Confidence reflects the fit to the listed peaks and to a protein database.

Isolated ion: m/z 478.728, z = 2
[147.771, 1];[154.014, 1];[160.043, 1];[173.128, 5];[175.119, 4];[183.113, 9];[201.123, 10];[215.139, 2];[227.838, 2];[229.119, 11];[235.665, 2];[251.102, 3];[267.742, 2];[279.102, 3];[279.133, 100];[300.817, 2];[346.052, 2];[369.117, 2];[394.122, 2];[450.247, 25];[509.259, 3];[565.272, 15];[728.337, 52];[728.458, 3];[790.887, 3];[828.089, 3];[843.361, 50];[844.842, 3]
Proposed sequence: LDYDFQR
Match probability: 99%
Modified residues: none; Molecular formula: C43H61N11O14; Backbone bonds with an ion: 5 of 6; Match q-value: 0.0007; Taxon: Homo sapiens; Order not fixed by the main ion series: F5-Q6
Matched peaks: [(175.119, "y1"), (201.123, "a2"), (229.119, "b2"), (394.122, "internal DYD"), (450.247, "y3"), (565.272, "y4"), (728.337, "y5"), (843.361, "y6")]

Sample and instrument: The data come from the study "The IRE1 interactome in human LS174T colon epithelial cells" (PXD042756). Species of origin: Homo sapiens. Experimental condition: strain: LS174T; material: colon epithelial cell line. Cleavage enzyme: trypsin. The instrument in this experiment was Q Exactive. These are deconvoluted peaks, so an ion of higher charge, the precursor included, can appear at its 1+ m/z.